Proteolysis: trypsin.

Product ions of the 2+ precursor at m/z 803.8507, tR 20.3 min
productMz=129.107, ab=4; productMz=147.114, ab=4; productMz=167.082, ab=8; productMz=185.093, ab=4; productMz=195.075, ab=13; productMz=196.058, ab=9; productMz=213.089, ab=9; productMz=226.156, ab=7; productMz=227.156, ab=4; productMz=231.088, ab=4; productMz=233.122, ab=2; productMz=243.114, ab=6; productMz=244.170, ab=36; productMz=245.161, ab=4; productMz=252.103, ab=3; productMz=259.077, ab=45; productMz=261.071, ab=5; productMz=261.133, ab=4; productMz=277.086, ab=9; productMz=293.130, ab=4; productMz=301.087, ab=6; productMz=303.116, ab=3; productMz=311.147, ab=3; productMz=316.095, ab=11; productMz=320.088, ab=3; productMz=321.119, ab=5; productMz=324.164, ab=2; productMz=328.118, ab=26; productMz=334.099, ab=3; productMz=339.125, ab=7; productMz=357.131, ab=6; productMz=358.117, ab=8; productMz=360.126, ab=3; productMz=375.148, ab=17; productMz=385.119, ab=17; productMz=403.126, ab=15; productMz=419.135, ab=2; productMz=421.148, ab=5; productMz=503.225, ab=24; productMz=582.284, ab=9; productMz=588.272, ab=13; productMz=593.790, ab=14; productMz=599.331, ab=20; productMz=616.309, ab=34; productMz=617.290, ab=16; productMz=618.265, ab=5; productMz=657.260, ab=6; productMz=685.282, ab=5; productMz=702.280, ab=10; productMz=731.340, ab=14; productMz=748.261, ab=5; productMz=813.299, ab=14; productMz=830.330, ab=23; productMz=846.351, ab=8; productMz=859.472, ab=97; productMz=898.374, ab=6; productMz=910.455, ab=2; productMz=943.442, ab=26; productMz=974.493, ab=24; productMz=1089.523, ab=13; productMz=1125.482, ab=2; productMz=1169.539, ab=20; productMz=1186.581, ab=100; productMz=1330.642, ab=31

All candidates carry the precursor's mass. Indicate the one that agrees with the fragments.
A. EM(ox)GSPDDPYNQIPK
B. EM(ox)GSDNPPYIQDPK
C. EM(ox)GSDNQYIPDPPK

Option A. Count of matched b and y ions: 9 for A, 6 for B and 6 for C.

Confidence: 0.99
Marked peaks: 147.11 y1 +K; 244.17 y2 +P; 859.47 y7; 974.49 y8 +D; 1089.52 y9 +D; 1186.58 y10 +P; 593.79 y10^2; 1330.64 y12 +GS; 277.09 b2 +EM(ox); 421.15 b4 +GS; 748.26 b7 +PDD; 226.16 y2-18; 1169.54 y10-17; 213.09 b2-64; 259.08 b2-18; 316.10 b3-18; 403.13 b4-18; 167.08 int(SP-18); 185.09 int(SP); 328.12 int(PDD); 503.23 int(PYNQ); 616.31 int(PYNQI); 702.28 int(PDDPYN)